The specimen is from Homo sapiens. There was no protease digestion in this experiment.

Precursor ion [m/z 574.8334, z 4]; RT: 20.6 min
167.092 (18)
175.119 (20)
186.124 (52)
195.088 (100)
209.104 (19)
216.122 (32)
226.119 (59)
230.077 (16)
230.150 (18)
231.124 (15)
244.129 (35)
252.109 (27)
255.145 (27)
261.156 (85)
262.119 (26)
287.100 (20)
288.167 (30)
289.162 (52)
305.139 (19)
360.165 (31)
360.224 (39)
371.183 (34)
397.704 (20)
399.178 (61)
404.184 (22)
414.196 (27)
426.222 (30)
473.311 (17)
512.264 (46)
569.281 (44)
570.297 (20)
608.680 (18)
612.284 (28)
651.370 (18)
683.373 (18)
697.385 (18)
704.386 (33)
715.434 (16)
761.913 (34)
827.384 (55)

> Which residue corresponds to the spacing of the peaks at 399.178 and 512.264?
The spacing of 113.086 matches leucine or isoleucine (L/I), whose residue mass is 113.084.

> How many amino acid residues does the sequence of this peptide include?
21 amino acid residues.

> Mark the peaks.
y2 = 261.156 | y3 = 360.224 | y4 = 473.311 | y6 = 715.434 | b2 = 195.088 | b3 = 252.109 | b4 = 399.178 | b5 = 512.264 | b6 = 569.281 | b7 = 697.385 | b17^3 = 608.680 | y2-17 = 244.129 | b8-17^2 = 397.704 | a2 = 167.092 | a4 = 371.183 | GK internal = 186.124 | ND internal = 230.077 | KT internal = 230.150 | GGF internal = 262.119 | NDG internal = 287.100

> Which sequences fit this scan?
HGGFLGKNDGIKTKKELIVNK (high)

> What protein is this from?
Adhesion G-protein coupled receptor F1 (ADGRF1, Q5T601), residues 18 to 38.

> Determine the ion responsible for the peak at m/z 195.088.
m/z 195.088 is assigned as b2, that is, the first 2 residues (HG), charge 1+.